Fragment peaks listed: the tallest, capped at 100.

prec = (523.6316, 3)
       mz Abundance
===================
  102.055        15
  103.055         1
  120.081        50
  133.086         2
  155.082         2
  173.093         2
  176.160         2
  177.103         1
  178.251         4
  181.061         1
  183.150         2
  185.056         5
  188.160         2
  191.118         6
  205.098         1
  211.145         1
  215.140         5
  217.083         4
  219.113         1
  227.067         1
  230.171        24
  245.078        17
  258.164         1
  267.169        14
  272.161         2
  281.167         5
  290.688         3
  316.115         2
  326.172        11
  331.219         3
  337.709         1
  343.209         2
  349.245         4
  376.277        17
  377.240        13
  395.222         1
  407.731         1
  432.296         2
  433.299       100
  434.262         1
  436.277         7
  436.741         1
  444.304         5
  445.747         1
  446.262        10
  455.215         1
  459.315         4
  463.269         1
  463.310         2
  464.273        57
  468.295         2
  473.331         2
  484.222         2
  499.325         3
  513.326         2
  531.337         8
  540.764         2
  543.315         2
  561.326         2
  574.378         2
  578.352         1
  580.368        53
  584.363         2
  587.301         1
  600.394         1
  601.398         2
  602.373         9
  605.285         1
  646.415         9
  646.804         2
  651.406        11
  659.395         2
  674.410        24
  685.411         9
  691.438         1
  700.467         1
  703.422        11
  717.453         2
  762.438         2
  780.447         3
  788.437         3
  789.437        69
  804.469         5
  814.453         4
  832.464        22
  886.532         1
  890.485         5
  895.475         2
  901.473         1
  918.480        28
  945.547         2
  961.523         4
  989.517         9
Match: [TMT6plex]-FSPLDEAFGK[TMT6plex]
Conf.: 0.99
Other possibilities: nothing close
PTMs: a TMT 6/10/11-plex tag on the N-terminus and a TMT 6/10/11-plex tag on K10 | Elemental formula: C68[13C]8H115N13[15N]2O20 | Monoisotopic mass: 1567.8652 Da | Error: +5.0 ppm | Explained intensity: 76% | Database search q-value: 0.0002 | Source protein: Radical sam protein, putative (Dhaf_4340, B8FUS5) | Location: 228-237 | Organism: Desulfitobacterium hafniense | Measured neutral mass: 1567.873 Da | Order not shown by the fragments: none
Ions assigned: [(102.055, "imm. E"), (120.081, "imm. F"), (177.103, "int. FG-28"), (183.150, "int. PL-28"), (191.118, "int. AF-28"), (205.098, "int. FG"), (211.145, "int. PL"), (217.083, "int. DE-28"), (219.113, "int. AF"), (227.067, "int. DE-18"), (230.171, "whole tag"), (245.078, "int. DE"), (290.688, "y(3)^2"), (316.115, "int. DEA"), (326.172, "int. PLD"), (349.245, "a(1)"), (376.277, "y(1)"), (377.240, "b(1)"), (433.299, "y(2)"), (436.277, "a(2)"), (446.262, "b(2)-18"), (455.215, "int. PLDE"), (464.273, "b(2)"), (543.315, "b(3)-18"), (561.326, "b(3)"), (580.368, "y(3)"), (646.415, "a(4)"), (651.406, "y(4)"), (674.410, "b(4)"), (762.438, "y(5)-18"), (780.447, "y(5)"), (789.437, "b(5)"), (890.485, "a(6)"), (895.475, "y(6)"), (918.480, "b(6)"), (961.523, "a(7)"), (989.517, "b(7)")]

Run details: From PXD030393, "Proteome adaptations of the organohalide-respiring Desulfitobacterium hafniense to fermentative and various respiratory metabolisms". The biological source of the sample is Desulfitobacterium hafniense DCB-2. Enzyme: trypsin. Measured on Orbitrap Fusion Lumos (HCD).